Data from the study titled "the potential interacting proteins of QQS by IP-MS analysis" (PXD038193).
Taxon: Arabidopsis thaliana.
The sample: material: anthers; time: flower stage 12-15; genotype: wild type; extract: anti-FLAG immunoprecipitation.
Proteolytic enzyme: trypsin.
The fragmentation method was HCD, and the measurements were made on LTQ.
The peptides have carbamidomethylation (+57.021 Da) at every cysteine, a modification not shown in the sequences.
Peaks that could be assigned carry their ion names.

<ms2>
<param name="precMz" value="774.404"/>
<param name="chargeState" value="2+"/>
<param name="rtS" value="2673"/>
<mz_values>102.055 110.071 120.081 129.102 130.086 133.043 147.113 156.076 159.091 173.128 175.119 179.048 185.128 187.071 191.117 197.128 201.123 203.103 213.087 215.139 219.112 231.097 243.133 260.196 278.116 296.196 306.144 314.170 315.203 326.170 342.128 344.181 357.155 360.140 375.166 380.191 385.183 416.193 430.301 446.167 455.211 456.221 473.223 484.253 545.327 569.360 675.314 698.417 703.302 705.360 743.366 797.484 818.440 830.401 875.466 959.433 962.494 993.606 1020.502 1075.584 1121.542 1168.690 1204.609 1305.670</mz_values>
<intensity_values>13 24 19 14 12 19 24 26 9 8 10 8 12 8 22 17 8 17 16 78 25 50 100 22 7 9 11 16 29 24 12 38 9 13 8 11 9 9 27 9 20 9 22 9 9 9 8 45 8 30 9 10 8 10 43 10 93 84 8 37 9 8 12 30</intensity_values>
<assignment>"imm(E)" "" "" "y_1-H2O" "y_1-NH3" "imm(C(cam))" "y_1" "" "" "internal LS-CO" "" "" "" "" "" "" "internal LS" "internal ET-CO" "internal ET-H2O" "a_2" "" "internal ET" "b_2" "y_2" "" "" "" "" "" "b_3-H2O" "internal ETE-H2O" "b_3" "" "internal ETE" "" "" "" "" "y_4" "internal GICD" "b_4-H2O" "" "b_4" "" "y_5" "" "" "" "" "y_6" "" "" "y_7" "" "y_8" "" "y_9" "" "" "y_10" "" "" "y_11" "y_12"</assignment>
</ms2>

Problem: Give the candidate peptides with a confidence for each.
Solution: IETELSGICDGILK [firm, 99%]
Probably mixed in: MGINPIMM(ox)SAGELESGNAGEPAK/3 at m/z 774.03, with y_3 315.203, b_4 416.193, y_8 743.366, y_9 830.401